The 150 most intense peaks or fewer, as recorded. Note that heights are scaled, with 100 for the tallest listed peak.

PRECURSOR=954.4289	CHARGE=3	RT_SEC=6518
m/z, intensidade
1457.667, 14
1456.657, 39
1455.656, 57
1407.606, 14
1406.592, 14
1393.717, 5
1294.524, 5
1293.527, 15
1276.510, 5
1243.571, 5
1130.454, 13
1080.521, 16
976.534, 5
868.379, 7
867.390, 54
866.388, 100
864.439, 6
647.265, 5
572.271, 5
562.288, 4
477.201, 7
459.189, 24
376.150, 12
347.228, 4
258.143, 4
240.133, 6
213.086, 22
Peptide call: EKEPDNSDTNYIPDYTIPNTYDEK (confidence 0.90)
Modifications: none | Protein: Probable serine/threonine-protein kinase HSL1 (HSL1, P34244) | Residues: 1119-1142 | Species: Saccharomyces cerevisiae | Order taken from the database: E1-K2, E3-N10, P13-D14, T16-I17, P18-K24
Matched peaks:
internal-PD	213.086
b2-H2O	240.133
b2	258.143
internal-PDY	376.150
b11^2	647.265
y7	866.388
y7 isotope	867.390
y9	1080.521
b10	1130.454
y10	1243.571
b11-NH3	1276.510
b11	1293.527
b11 isotope	1294.524
b12	1406.592
b12 isotope	1407.606
y12	1455.656
y12 isotope	1456.657
y12 2nd isotope	1457.667

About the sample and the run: Organism of origin: Saccharomyces cerevisiae. Enzyme: trypsin. What were the spectra measured on? Q Exactive.